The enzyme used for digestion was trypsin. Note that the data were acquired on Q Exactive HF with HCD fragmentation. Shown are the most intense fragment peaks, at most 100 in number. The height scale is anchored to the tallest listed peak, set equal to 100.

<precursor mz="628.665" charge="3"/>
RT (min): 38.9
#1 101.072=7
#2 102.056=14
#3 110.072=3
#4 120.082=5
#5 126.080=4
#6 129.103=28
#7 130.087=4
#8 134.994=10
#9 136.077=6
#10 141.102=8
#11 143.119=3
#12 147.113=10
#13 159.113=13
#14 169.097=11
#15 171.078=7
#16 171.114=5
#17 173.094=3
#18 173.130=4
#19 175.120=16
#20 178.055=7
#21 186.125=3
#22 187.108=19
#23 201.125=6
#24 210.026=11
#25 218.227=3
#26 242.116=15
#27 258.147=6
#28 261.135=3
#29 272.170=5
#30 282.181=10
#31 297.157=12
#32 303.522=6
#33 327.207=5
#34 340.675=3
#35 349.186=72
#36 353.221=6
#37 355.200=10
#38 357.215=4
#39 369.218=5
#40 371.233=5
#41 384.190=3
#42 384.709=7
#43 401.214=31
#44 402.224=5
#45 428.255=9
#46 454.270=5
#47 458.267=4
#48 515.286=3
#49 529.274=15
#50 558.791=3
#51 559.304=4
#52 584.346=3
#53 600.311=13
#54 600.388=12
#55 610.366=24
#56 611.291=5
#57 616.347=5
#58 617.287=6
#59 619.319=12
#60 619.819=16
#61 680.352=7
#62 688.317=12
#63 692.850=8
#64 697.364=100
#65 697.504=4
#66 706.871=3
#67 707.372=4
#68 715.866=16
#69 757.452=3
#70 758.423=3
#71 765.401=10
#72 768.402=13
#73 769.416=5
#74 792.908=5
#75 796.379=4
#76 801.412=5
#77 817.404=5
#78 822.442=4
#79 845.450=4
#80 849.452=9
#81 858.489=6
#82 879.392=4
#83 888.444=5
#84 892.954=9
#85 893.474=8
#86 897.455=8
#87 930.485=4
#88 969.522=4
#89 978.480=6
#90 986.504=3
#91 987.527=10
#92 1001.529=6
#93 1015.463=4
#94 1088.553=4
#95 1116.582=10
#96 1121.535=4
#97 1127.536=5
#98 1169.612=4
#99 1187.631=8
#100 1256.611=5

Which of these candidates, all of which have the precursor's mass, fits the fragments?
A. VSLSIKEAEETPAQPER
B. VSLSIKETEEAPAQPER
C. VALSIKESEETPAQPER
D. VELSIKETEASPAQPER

B, that is, VSLSIKETEEAPAQPER. How many b and y ions match? 14 for A, 21 for B, 10 for C and 9 for D.

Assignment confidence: 0.99
Fragment annotation: 101.072 (Q immonium), 102.056 (E immonium), 159.113 (a2), 169.097 (b2-H2O), 173.130 (internal SL-CO), 175.120 (y1), 187.108 (b2), 201.125 (internal SL), 258.147 (internal KE), 282.181 (b3-H2O), 297.157 (internal PAQ), 340.675 (y6-NH3++), 349.186 (y6++), 369.218 (b4-H2O), 384.190 (y3-NH3), 384.709 (y7++), 401.214 (y3), 529.274 (y4), 558.791 (b10++), 600.311 (y5), 692.850 (y12++), 697.364 (y6), 757.452 (b7), 768.402 (y7), 792.908 (y14++), 849.452 (y15++), 858.489 (b8), 892.954 (y16++), 897.455 (y8), 969.522 (b9-H2O), 987.527 (b9), 1116.582 (b10), 1127.536 (y10), 1169.612 (b11-H2O), 1187.631 (b11)